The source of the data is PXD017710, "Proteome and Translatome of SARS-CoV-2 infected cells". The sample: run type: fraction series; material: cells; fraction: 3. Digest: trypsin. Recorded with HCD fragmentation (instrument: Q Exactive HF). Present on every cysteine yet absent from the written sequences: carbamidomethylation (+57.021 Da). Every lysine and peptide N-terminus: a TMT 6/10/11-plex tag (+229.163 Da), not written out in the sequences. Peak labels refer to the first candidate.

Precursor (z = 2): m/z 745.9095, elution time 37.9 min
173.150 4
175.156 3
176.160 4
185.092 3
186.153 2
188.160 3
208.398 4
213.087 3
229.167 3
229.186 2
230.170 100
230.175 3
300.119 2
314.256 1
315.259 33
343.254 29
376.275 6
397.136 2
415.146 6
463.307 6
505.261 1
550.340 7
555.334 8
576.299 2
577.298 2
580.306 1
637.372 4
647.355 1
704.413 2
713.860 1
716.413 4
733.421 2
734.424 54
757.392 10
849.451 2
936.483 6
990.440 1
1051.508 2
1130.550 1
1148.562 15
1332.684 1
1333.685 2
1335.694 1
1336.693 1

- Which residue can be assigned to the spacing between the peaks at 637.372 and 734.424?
  Between the peaks lies a gap of 97.052, matching proline (P), for which the residue mass is 97.053.

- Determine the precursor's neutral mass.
  That works out to 1489.804 Da: (m/z − 1.00728) × 2.

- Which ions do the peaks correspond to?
  y1 376.275; y2 463.307; y3 550.340; y4 637.372; y5 734.424; y6 849.451; y7 936.483; y8 1051.508; y9 1148.562; b1 343.254; b3 555.334; b5 757.392; y5-H2O 716.413; y9-H2O 1130.550; a1 315.259; int PS 185.092; int PD 213.087; int PDS 300.119; int PDSD 415.146; intact tag 230.170

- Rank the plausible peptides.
  IPDSDPSSSK
Conf.: 0.99

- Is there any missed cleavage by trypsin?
  Zero missed sites.

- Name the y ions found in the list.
  y1, y2, y3, y4, y5, y6, y7, y8 and y9.